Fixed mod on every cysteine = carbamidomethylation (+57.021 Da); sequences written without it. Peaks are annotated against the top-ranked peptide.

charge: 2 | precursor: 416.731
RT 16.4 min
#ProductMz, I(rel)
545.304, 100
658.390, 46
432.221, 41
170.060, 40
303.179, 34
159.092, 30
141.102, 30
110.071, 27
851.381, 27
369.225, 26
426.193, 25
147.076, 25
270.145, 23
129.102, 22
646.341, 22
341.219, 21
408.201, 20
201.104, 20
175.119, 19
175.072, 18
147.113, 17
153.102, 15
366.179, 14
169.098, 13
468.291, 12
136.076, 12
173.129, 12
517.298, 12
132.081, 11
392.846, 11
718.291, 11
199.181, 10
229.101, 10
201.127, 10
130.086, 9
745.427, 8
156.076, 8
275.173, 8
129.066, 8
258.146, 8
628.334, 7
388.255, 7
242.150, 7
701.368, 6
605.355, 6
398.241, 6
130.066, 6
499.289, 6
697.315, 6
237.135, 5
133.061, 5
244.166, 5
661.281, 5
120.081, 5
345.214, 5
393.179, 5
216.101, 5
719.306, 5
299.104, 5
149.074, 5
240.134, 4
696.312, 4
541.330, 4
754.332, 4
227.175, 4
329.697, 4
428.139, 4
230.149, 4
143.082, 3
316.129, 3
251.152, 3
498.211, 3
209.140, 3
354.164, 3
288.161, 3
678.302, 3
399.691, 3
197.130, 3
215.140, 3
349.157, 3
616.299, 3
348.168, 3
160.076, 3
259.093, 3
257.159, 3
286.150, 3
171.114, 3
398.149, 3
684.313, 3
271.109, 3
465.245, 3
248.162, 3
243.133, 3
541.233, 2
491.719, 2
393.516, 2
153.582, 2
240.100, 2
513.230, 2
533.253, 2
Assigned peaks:
y(1) +R 175.119
y(2) +Q 303.179
y(3) +E 432.221
y(4) +L 545.304
y(5) +L 658.390
y(5)++ 329.697
y(6) +S 745.427
b(2) +SS 175.072
y(2)-NH3 286.150
b(3)-H2O 270.145
a(2) 147.076
Rank 1: SSLLEQR
Reliability: favoured, 70%
Close rivals: SSILEQR (outside chance, 30%)

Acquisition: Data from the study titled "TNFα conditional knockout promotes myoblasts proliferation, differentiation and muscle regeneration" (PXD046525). The sample was obtained from Mus musculus. Enzyme: trypsin. The mass spectrometer used was Orbitrap Exploris 480, with HCD as the fragmentation method.